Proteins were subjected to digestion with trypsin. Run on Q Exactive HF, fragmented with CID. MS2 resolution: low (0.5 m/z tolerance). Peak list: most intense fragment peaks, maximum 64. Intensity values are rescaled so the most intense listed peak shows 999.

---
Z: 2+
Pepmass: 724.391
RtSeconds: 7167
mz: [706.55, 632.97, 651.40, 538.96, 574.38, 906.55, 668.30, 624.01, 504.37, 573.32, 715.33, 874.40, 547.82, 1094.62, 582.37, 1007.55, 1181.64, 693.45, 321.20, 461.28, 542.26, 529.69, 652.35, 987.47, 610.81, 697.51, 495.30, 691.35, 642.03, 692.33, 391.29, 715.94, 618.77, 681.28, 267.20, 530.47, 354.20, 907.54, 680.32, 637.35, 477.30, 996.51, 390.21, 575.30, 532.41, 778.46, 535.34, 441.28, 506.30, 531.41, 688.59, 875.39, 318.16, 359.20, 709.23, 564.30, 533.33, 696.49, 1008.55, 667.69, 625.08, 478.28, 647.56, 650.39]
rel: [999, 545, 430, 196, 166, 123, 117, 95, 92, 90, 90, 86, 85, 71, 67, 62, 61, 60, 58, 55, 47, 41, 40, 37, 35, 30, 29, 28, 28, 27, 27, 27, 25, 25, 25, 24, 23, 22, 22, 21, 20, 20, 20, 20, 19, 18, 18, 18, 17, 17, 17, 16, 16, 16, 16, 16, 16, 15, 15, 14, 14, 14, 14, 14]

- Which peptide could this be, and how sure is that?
  (+304.21)-GVIFGQTSSTF 99%

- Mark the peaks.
  y2 +TF = 267.20, y3 +S = 354.20, y5 +TS = 542.26, y8 +FGQ = 874.40, y9 +I = 987.47, b2 +(+304.21)-GV = 461.28, b3 +I = 574.38, b5 +FG = 778.46, b6 +Q = 906.55, b7 +T = 1007.55, b8 +S = 1094.62, b9 +S = 1181.64, a4 = 693.45, p-H2O++ = 715.33, b3 isotope = 575.30, y8 isotope = 875.39, b6 isotope = 907.54, b7 isotope = 1008.55

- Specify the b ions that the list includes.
  b2, b3, b5, b6, b7, b8 and b9.

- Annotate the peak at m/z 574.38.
  m/z 574.38 is assigned as b3, that is, the first 3 residues (GVI), charge 1+.

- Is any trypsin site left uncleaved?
  The peptide contains none.